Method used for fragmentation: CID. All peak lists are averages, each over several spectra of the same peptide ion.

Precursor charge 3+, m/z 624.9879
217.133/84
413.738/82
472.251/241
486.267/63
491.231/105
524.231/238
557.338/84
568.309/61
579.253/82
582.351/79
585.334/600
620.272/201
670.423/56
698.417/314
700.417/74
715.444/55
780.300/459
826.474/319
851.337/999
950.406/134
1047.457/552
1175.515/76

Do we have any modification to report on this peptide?
Yes, the following: carbamidomethylation on C11.

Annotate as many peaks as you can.
mz,ion
491.23,y4
620.27,y5 +E
780.30,y6 +C[+57.0215]
851.34,y7 +A
950.41,y8 +V
1047.46,y9 +P
524.23,y9++
1175.52,y10 +Q
472.25,b4
585.33,b5 +L
698.42,b6 +I
826.47,b7 +Q
579.25,y10-H2O++
568.31,b5-NH3
217.13,a2
557.34,a5
670.42,a6

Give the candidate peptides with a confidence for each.
MIVQLIQPVAC[+57.0215]EQGMR (confidence 0.99)

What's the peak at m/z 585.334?
The peak at m/z 585.334 is b5: the first 5 residues (MIVQL), charge 1+.

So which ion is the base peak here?
The ion at m/z 851.337 is y7, corresponding to the last 7 residues (ACEQGMR), charge 1+.

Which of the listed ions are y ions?
y4, y5, y6, y7, y8, y9 and y10.

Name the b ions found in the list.
b4, b5, b6 and b7.